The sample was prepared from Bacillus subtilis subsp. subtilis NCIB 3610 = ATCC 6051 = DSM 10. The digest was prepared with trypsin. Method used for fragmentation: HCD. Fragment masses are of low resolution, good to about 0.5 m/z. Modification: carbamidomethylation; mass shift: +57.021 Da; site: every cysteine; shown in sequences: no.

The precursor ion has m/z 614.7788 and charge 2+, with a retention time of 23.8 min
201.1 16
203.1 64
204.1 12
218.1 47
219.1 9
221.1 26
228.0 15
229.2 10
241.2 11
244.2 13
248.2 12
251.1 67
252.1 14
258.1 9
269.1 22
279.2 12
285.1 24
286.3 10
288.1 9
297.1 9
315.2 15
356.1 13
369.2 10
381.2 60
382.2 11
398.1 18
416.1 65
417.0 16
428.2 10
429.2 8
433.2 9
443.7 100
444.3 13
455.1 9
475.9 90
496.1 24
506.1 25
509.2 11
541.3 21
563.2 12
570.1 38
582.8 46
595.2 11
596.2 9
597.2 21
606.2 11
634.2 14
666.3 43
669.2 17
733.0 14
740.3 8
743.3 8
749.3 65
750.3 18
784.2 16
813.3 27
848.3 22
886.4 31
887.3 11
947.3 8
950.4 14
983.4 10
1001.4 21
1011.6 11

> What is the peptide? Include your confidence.
FMHM[+15.9949]AVDYAK, probability 99%

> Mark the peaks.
{"201.1": "y2-NH3", "218.1": "y2", "251.1": "a2", "279.2": "b2", "381.2": "y3", "382.2": "y3 iso1", "398.1": "b3-H2O", "416.1": "b3", "417.0": "b3 iso1", "475.9": "y8²⁺", "496.1": "y4", "541.3": "y9²⁺", "563.2": "b4", "595.2": "y5", "634.2": "b5", "666.3": "y6", "813.3": "y7", "848.3": "b7", "950.4": "y8", "983.4": "a8"}

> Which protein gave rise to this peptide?
Xylose isomerase (xylA, P0CI80), residues 218 to 227.

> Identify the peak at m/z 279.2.
The ion b2 accounts for m/z 279.2: the first 2 residues (FM), charge 1+.

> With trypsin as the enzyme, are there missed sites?
None.